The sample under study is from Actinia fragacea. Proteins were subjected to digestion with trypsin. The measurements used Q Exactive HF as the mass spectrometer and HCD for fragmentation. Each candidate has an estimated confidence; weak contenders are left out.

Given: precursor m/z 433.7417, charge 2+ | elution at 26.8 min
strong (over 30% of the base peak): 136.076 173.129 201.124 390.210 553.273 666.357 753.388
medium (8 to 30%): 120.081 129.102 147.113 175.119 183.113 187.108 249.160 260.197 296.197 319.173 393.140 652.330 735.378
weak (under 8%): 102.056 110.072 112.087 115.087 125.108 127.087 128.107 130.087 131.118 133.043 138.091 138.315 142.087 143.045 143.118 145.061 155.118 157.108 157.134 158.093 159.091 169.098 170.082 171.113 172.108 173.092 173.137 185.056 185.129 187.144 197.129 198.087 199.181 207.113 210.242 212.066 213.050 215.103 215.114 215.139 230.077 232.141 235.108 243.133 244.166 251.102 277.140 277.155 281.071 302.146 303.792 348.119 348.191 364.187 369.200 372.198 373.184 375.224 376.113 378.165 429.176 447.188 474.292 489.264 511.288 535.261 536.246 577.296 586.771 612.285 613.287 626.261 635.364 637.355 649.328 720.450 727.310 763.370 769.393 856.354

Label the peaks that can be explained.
{"imm R-NH3": 112.087, "imm Y": 136.076, "internal-SG": 145.061, "y1-H2O": 157.108, "y1-NH3": 158.093, "a2": 173.129, "y1": 175.119, "b2-H2O": 183.113, "b2": 201.124, "internal-YA-CO": 207.113, "y2-NH3": 215.114, "y2": 232.141, "internal-YA": 235.108, "internal-LY-CO": 249.160, "y5(2+)": 277.140, "internal-LY": 277.155, "b3-H2O": 296.197, "y3-NH3": 302.146, "y3": 319.173, "internal-LYA": 348.191, "internal-SLY": 364.187, "y4-H2O": 372.198, "y4-NH3": 373.184, "y4": 390.210, "y5-H2O": 535.261, "y5-NH3": 536.246, "y5": 553.273, "y6-NH3": 649.328, "y6": 666.357, "y7-H2O": 735.378, "y7": 753.388}

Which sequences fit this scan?
LSLYASGR
ID confidence: 99%

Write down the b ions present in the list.
b2.

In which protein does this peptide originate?
Actin, cytoplasmic 1-like (LOC116295044, A0A6P8I139, Actinia tenebrosa), residues 141 to 148 (shared; other genes: 4).

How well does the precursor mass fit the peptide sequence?
From the calculated m/z, 433.7402, an error of +3.6 ppm follows.